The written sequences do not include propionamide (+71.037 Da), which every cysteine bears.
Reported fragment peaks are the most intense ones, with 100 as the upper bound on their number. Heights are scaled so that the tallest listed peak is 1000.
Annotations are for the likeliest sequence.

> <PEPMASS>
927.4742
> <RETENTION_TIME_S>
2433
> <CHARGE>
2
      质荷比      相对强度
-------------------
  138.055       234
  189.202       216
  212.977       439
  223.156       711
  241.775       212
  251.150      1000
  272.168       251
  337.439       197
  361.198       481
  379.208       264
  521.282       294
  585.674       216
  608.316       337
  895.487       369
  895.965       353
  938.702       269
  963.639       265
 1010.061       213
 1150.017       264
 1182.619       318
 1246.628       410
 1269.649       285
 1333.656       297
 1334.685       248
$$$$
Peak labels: 1246.628 [y11], 1333.656 [y12], 251.150 [b2], 379.208 [b3], 521.282 [b5], 608.316 [b6], 361.198 [b3-H2O], 223.156 [a2]
Candidate peptides: {"HLQAASPELTQAAIM[Oxidation]EK": "fairly confident, 90%"}
Calculated mass: 1852.9353 Da | Error: -0.8 ppm | Share of listed intensity explained: 47% | Backbone bonds with an ion: 4 of 16 | Taxon: Bos taurus | Precursor neutral mass: 1852.934 Da | Stretches of unproven order: H1-L2, P7-K17

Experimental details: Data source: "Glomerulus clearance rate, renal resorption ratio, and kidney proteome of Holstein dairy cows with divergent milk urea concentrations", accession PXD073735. Source species: Bos taurus. Sample details: strain: German Holstein; material: kidney cortex and medulla; medium: total mixed ration, 15% crude protein. The protease here was trypsin. For these measurements the instrument was Q Exactive HF.